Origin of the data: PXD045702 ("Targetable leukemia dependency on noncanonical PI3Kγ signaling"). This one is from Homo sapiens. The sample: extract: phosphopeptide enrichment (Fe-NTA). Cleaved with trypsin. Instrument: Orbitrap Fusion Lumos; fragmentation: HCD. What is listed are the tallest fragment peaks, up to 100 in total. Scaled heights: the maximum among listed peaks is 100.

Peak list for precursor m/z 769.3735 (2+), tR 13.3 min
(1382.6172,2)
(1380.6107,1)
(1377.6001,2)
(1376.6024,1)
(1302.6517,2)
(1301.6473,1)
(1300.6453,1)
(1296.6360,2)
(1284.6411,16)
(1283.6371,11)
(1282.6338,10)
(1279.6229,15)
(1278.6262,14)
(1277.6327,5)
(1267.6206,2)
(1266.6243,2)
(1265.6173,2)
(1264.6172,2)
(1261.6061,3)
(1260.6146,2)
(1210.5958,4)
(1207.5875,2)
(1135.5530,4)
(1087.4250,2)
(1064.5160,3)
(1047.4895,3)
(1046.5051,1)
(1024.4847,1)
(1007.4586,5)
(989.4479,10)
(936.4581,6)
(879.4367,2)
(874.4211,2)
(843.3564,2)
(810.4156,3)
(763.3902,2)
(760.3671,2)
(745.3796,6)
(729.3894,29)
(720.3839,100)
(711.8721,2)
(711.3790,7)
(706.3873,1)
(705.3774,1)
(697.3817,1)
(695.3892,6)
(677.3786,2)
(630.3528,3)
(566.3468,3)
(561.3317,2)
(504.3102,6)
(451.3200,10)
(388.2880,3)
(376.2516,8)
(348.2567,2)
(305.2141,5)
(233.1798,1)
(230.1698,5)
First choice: (tmtpro)-AQGS(ph)DEDK(tmtpro)
Conf.: 0.99
Modifications: a TMTpro tag on the N-terminus, phosphorylation on S4 and a TMTpro tag on K8
Precursor mass error: +0.4 ppm
Intensity explained: 52%
Cleavages seen: 7 of 7
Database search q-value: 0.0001
Protein: RNA polymerase-associated protein LEO1 (LEO1, Q8WVC0)
Taxon: Homo sapiens
Order taken from the database: none
Fragment assignments: cleaved tag 305.2141, a1 348.2567, b1 376.2516, y1 451.3200, b2 504.3102, b3 561.3317, y2 566.3468, b4-H3PO4 630.3528, y3-H2O 677.3786, y3 695.3892, p-H3PO4(2+) 720.3839, b5-H3PO4 745.3796, p-H2O(2+) 760.3671, y4 810.4156, b5 843.3564, b6-H3PO4 874.4211, y5-H3PO4 879.4367, y6-H3PO4 936.4581, b7-H3PO4 989.4479, y7-H3PO4 1064.5160, b7 1087.4250